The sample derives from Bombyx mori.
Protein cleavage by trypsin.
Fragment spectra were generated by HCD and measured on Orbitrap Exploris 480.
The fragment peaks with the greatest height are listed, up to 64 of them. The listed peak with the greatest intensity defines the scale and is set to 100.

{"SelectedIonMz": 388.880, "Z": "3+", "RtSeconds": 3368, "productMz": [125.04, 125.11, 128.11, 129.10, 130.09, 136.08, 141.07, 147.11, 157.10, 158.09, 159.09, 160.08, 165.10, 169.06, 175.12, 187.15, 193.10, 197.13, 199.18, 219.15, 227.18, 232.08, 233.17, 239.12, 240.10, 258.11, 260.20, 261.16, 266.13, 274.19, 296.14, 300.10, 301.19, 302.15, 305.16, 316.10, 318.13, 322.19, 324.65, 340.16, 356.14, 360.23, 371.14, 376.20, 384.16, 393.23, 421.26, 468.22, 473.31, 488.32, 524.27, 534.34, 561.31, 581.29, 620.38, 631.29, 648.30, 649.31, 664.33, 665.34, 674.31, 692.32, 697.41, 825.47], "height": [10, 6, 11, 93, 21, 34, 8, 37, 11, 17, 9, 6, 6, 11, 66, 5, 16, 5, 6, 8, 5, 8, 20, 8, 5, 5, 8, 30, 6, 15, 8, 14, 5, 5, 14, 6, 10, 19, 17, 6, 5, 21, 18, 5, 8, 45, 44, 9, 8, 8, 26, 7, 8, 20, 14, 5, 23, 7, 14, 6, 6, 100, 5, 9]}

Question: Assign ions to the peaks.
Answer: 136.08 -> Imm-Y, 158.09 -> y1-NH3, 175.12 -> y1, 274.19 -> y2, 340.16 -> b3, 421.26 -> y3, 468.22 -> b4, 534.34 -> y4, 631.29 -> b5, 697.41 -> y5, 825.47 -> y6

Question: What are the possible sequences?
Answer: TTHQYLFVR [0.99]

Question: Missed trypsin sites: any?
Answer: No, none.

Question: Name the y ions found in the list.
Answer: y1, y2, y3, y4, y5 and y6.

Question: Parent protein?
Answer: Trafficking protein particle complex subunit 11 domain-containing protein (101737445, A0A8R1WHG3), residues 220 to 228.